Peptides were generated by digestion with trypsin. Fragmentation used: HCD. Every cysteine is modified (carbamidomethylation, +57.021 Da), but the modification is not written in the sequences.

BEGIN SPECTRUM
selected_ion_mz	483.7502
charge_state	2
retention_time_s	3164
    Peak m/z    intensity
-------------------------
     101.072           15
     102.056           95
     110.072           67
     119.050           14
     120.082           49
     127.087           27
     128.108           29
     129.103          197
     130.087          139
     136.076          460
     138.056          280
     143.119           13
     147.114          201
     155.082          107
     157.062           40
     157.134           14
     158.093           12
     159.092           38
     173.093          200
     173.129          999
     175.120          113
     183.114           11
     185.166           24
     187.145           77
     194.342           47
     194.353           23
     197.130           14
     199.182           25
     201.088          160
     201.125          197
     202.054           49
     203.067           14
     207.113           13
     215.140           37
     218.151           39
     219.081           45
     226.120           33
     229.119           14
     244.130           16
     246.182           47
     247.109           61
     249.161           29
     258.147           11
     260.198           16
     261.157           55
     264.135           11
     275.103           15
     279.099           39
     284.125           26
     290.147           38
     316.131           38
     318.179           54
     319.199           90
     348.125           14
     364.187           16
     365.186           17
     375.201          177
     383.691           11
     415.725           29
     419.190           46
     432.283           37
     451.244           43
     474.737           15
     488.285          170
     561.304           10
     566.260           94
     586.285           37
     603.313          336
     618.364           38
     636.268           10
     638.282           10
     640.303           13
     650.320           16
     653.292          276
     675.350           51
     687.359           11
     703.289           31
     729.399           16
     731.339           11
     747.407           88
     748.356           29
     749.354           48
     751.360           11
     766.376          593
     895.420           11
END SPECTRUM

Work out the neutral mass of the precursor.
That works out to 965.486 Da: (m/z − 1.00728) × 2.

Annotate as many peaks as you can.
* 147.114 = y_1+
* 261.157 = y_2+
* 318.179 = y_3+
* 375.201 = y_4+
* 488.285 = y_5+
* 603.313 = y_6+
* 766.376 = y_7+
* 383.691 = y_7++
* 201.125 = b_2+
* 364.187 = b_3+
* 129.103 = y_1-H2O+
* 130.087 = y_1-NH3+
* 244.130 = y_2-NH3+
* 586.285 = y_6-NH3+
* 749.354 = y_7-NH3+
* 183.114 = b_2-H2O+
* 173.129 = a_2+
* 229.119 = internal N(+0.98)L
* 279.099 = internal YN(+0.98)
* 136.076 = imm(Y)

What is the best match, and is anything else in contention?
SLYN(+0.98)LGGNK (0.99)

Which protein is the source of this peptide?
Keratin, type II cytoskeletal 3 (KRT3, P12035), residues 56 to 64.

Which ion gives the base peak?
Assignment for m/z 173.129: a_2+, i.e. the first 2 residues (SL), charge 1+, minus CO.

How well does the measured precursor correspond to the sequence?
The calculated m/z is 483.7482, so the error is +4.2 ppm.